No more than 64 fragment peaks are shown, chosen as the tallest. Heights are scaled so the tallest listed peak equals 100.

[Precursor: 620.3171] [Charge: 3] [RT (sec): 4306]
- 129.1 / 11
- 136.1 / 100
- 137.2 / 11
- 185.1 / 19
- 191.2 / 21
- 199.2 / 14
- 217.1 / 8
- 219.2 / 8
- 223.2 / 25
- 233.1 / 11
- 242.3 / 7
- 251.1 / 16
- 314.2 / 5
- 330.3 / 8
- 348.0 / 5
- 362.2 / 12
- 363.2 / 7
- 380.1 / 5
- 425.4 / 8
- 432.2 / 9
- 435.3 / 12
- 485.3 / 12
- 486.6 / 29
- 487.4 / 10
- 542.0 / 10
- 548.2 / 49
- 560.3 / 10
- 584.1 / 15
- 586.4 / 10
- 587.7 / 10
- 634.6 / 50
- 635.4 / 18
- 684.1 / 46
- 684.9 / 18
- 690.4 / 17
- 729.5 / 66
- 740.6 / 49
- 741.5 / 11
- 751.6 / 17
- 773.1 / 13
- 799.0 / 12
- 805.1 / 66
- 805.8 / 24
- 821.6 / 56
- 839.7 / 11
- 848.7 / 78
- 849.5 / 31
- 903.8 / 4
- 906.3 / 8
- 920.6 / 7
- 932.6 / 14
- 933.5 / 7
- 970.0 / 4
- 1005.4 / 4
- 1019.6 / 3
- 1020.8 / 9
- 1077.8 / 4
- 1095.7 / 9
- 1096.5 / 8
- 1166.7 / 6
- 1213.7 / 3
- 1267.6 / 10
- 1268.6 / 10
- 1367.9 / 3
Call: YSELVTAYQMLQREK
Probability: 0.99
Theoretical neutral mass: 1857.9295 Da
Error: -0.0 ppm
Protein: Golgin subfamily A member 4 (GOLGA4, Q13439)
Location: 157-171
Taxon: Homo sapiens
Order not shown by the fragments: Q9-L11, R13-K15
Fragment ions: 129.1 y1-H2O | 136.1 imm Y | 223.2 a2 | 233.1 b2-H2O | 251.1 b2 | 362.2 b3-H2O | 380.1 b3 | 432.2 y3 | 548.2 y8++ | 560.3 y4 | 584.1 y9++ | 634.6 y10++ | 684.1 y11++ | 740.6 y12++ | 805.1 y13++ | 848.7 y14++ | 932.6 y7 | 933.5 y7 M+1 | 1095.7 y8 | 1166.7 y9 | 1267.6 y10

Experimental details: The analysed material came from Homo sapiens. enzyme=trypsin. Instrument = Orbitrap Fusion; fragmentation = HCD. MS2 resolution: low (0.5 m/z tolerance).